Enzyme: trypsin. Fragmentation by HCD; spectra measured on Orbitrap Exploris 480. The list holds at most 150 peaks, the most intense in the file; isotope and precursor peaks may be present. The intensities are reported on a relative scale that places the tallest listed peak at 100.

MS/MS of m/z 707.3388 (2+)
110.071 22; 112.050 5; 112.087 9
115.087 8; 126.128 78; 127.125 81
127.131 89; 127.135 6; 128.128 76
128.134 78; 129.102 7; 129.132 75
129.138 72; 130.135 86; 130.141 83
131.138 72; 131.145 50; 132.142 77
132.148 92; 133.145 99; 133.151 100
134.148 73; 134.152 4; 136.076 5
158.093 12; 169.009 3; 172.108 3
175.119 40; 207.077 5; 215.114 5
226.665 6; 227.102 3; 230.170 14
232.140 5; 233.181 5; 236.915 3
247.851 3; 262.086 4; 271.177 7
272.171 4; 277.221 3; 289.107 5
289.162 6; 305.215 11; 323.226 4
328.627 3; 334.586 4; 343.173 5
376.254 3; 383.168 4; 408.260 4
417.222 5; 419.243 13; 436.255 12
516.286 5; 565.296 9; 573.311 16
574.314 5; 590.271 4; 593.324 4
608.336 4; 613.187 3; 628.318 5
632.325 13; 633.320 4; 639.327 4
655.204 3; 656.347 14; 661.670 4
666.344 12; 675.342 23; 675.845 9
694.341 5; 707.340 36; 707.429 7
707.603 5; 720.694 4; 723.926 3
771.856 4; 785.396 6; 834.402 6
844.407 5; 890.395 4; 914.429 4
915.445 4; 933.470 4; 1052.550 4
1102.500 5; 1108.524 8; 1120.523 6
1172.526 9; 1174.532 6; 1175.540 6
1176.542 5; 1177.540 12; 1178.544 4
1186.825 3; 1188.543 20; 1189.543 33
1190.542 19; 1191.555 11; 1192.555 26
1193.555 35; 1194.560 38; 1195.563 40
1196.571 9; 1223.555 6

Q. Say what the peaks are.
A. 175.119 y1, 232.140 y2, 289.162 y3, 417.222 y4, 516.286 y5, 573.311 y6, 436.255 b1, 565.296 b2, 694.341 b3, 158.093 y1-NH3, 215.114 y2-NH3, 656.347 y7-CH4SO, 914.429 y9-CH4SO, 834.402 b5-CH4SO, 933.470 b6-CH4SO, 408.260 a1, 666.344 a3, 675.342 p-CH4SO^2+, 707.340 p^2+, 112.087 R-NH3 immonium, 305.215 intact tag, 126.128 reporter, 127.125 reporter, 127.131 reporter, 127.135 reporter, 128.128 reporter, 128.134 reporter, 129.132 reporter, 129.138 reporter, 130.135 reporter, 130.141 reporter, 131.138 reporter, 131.145 reporter, 132.142 reporter, 132.148 reporter, 133.145 reporter, 133.151 reporter, 134.148 reporter, 134.152 reporter, 574.314 y6 isotope, 675.845 p-CH4SO^2+ isotope

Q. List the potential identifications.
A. (tmtpro)-MEEM(ox)GVQGGR
ID confidence: 99%

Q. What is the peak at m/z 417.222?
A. That's y4 at m/z 417.222, in other words the last 4 residues (QGGR), charge 1+.

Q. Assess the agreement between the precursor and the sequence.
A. That is an error of -5.8 ppm, since the calculated m/z is 707.3429.

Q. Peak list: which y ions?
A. y1, y2, y3, y4, y5 and y6.